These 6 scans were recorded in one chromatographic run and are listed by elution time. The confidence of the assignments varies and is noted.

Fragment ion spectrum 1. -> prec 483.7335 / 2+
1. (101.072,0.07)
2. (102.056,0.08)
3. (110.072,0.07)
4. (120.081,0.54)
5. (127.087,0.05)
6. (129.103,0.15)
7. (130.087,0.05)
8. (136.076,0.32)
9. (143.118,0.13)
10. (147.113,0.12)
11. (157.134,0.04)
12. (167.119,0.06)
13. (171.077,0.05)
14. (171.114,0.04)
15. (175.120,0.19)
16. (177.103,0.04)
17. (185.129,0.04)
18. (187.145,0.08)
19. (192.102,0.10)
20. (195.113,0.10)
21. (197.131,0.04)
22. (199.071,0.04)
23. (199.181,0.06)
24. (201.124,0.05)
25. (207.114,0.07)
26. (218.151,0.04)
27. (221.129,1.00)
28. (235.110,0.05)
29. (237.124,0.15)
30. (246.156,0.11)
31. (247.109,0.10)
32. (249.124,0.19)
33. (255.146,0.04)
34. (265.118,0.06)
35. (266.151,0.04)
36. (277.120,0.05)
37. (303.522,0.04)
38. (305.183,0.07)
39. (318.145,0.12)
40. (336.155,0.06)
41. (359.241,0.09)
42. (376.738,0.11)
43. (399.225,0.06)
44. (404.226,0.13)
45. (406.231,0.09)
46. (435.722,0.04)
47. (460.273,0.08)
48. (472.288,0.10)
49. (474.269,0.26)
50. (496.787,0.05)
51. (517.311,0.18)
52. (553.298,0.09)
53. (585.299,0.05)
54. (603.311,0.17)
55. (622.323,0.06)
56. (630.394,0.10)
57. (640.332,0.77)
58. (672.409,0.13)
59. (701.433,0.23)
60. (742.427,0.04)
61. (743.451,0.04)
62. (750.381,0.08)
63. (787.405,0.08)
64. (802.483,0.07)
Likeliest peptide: ESFEDIAR
Match confidence: 0.98
Other possibilities: none close
Mods: none | Bonds covered: 6 of 7 | Protein: Diaminopimelate decarboxylase (lysA, A0ABT6TF09) | Observed mass: 965.452 Da
Fragment annotation: 175.120 -> y1 +R, 246.156 -> y2 +A, 359.241 -> y3 +I, 474.269 -> y4 +D, 603.311 -> y5 +E, 750.381 -> y6 +F, 585.299 -> y5-H2O, 199.071 -> b2-H2O, 102.056 -> a1, 336.155 -> a3, 120.081 -> imm(F)

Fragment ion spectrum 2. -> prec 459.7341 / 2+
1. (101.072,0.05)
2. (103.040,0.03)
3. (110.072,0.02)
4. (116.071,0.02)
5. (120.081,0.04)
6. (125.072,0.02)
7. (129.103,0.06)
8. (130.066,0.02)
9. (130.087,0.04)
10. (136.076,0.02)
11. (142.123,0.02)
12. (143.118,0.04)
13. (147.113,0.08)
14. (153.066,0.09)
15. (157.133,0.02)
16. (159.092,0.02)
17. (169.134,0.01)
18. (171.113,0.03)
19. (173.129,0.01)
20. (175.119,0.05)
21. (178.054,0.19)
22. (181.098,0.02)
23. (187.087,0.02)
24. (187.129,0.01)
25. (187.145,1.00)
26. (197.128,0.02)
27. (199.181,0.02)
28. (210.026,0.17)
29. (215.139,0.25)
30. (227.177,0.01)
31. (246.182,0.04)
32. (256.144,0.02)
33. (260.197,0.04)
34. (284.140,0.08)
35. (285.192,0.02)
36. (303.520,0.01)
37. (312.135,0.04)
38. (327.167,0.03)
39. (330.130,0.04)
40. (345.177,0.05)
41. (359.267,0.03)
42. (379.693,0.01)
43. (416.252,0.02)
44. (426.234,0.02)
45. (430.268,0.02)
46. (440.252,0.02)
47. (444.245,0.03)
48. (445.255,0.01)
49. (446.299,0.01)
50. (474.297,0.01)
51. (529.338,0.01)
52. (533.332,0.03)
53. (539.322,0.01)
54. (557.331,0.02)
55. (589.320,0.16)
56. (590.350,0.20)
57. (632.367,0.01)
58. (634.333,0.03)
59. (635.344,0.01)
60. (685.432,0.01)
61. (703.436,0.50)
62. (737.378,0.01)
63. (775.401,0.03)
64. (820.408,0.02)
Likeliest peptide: unassigned
Observed mass: 917.454 Da

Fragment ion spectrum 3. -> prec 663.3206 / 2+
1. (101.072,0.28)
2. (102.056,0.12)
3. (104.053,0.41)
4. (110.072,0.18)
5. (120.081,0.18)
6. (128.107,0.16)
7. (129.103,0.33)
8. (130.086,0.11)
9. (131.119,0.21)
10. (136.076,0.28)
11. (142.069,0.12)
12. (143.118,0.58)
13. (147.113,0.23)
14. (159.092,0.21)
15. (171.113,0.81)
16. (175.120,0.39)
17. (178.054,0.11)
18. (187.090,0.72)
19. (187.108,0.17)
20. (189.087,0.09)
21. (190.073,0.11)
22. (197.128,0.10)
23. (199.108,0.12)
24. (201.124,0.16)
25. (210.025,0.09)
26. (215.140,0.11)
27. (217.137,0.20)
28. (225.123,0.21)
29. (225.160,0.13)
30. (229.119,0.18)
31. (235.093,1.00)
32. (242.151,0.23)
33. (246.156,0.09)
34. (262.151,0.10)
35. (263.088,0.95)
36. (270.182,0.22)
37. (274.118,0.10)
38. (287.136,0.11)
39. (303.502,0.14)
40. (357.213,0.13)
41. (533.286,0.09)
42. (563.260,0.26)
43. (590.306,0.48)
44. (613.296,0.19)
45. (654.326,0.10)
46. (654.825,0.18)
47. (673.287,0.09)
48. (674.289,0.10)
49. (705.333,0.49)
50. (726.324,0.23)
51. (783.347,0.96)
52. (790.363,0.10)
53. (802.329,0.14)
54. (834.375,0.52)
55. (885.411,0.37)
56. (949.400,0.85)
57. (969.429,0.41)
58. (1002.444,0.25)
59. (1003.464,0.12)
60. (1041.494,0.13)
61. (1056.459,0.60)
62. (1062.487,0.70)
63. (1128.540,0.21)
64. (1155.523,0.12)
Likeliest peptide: unknown
Observed mass: 1324.627 Da

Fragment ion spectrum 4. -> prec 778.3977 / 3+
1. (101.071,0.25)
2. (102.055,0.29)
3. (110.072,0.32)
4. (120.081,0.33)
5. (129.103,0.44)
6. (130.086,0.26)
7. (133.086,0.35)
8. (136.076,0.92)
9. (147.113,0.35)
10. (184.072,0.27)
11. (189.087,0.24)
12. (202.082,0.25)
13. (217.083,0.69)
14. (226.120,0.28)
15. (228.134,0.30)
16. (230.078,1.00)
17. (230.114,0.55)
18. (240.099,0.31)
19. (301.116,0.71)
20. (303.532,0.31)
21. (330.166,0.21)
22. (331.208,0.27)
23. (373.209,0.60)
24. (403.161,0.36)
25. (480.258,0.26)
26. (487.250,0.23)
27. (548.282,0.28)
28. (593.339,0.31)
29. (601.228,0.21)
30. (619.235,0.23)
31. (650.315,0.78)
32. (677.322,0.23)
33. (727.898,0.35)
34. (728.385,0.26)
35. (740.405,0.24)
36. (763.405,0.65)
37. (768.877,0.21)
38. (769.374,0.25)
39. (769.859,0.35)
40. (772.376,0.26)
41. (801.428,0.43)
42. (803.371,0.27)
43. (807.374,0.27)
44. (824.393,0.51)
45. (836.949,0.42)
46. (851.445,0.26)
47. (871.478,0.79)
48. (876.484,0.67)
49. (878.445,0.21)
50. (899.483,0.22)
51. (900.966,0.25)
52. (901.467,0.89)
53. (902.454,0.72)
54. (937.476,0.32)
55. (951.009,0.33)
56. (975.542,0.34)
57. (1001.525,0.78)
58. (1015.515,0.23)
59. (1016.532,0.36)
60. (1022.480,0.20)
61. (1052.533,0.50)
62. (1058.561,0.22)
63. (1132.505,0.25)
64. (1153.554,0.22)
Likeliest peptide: no confident match
Observed mass: 2332.171 Da

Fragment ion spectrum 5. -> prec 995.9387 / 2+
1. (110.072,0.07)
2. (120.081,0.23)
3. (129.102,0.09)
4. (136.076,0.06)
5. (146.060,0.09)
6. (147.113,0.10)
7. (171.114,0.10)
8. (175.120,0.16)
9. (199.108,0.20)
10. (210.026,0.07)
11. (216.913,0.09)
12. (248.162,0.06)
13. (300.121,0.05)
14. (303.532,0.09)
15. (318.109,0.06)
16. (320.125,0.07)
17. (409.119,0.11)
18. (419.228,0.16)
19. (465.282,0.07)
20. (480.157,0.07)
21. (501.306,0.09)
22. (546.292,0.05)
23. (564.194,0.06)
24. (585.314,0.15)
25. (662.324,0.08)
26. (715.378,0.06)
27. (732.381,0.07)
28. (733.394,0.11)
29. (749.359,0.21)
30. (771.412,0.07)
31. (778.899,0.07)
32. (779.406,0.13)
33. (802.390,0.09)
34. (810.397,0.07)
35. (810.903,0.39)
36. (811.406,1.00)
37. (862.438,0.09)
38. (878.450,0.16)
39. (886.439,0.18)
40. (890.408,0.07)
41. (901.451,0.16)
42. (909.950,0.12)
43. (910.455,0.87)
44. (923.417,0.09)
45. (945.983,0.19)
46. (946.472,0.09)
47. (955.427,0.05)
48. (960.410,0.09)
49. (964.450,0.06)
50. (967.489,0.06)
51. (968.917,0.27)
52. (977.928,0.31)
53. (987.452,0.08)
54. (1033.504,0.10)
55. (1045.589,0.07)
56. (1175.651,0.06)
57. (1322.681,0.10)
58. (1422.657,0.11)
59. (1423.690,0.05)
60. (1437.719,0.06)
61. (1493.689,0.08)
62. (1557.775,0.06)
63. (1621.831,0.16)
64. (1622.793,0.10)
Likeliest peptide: no confident match
Observed mass: 1989.863 Da

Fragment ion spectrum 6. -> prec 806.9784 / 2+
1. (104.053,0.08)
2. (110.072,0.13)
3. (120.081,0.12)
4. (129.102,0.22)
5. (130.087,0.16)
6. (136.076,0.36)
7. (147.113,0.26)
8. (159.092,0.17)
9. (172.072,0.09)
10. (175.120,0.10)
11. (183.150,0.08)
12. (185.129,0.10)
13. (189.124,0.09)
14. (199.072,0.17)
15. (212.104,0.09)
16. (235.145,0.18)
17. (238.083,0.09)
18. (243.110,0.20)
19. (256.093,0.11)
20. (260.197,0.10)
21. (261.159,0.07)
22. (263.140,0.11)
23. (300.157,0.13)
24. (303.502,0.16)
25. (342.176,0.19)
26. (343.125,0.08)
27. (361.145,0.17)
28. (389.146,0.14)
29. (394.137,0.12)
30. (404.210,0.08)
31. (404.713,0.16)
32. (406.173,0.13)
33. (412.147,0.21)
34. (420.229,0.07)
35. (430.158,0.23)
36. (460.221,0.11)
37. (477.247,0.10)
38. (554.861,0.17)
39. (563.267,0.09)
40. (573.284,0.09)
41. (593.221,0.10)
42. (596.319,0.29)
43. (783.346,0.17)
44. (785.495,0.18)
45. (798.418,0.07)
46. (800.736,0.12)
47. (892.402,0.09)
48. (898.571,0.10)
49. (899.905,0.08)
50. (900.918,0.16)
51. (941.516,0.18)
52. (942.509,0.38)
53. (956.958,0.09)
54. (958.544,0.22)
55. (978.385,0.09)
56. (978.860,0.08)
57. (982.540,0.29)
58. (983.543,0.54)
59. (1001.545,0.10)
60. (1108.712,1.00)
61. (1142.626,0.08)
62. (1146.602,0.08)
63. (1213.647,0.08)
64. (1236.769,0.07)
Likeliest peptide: VYNGAPLLGVNGLVVK
Match confidence: 0.90
Other possibilities: none close
Mods: none | Bonds covered: 6 of 15 | Protein: Phosphate acyltransferase (plsX, A0ABT6TI77) | Observed mass: 1611.942 Da
Fragment annotation: 147.113 -> y1 +K, 785.495 -> y8, 898.571 -> y9 +L, 1108.712 -> y11 +PL, 554.861 -> y11(2+), 1236.769 -> y13 +GA, 263.140 -> b2 +VY, 129.102 -> y1-H2O, 130.087 -> y1-NH3, 235.145 -> a2, 243.110 -> internal-NGA, 406.173 -> internal-YNGA, 136.076 -> imm(Y)

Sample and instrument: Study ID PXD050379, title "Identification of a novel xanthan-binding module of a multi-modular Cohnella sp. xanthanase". The sample comes from Cohnella sp. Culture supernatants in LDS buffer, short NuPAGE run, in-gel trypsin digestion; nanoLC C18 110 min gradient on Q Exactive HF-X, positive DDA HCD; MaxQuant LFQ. Conditions of this sample: strain: 56 VKM B-36720; genome: JAZDQE000000000; material: culture supernatant (secretome); extract: in-gel tryptic digest. The digestion used trypsin. Dissociation method: HCD.